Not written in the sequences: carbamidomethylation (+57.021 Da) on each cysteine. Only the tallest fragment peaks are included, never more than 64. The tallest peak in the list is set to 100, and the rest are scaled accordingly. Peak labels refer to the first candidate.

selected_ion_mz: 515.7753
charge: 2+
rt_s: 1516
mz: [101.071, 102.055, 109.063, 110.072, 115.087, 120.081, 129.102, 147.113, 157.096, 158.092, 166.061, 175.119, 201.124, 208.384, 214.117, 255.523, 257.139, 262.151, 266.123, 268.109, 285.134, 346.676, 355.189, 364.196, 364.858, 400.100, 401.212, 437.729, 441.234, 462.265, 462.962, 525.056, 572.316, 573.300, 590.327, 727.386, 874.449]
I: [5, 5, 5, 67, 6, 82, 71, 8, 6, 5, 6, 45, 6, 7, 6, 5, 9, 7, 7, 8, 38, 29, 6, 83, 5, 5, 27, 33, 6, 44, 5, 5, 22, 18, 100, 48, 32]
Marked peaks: 101.071: imm. Q, 110.072: imm. H, 120.081: imm. F, 129.102: a2, 157.096: b2, 158.092: y1-NH3, 175.119: y1, 201.124: internal TV, 257.139: internal FH-CO, 262.151: y2, 266.123: internal HQ, 285.134: internal FH, 355.189: y6-H2O(2+), 364.196: y6(2+), 437.729: y7(2+), 462.265: y4, 572.316: y5-H2O, 573.300: y5-NH3, 590.327: y5, 727.386: y6, 874.449: y7
Leading candidate: GVFHQTVSR
Confidence in the match: 0.99
Modifications: none
Chemical formula: C45H71N15O13
Calculated mass: 1029.5356 Da
Precursor mass error: +0.5 ppm
Bonds covered: 6 of 8
Measured neutral mass: 1029.536 Da
Stretches of unproven order: G1-V2, T6-V7

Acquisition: The analysed material came from Homo sapiens. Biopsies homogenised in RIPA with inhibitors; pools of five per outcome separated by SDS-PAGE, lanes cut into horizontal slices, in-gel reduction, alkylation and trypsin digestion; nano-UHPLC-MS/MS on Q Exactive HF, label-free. Experimental condition: run type: fraction series; material: kidney cortex biopsy, pooled; fraction: gel slice 04. The protein sample was treated with trypsin for digestion. MS instrument: Q Exactive HF.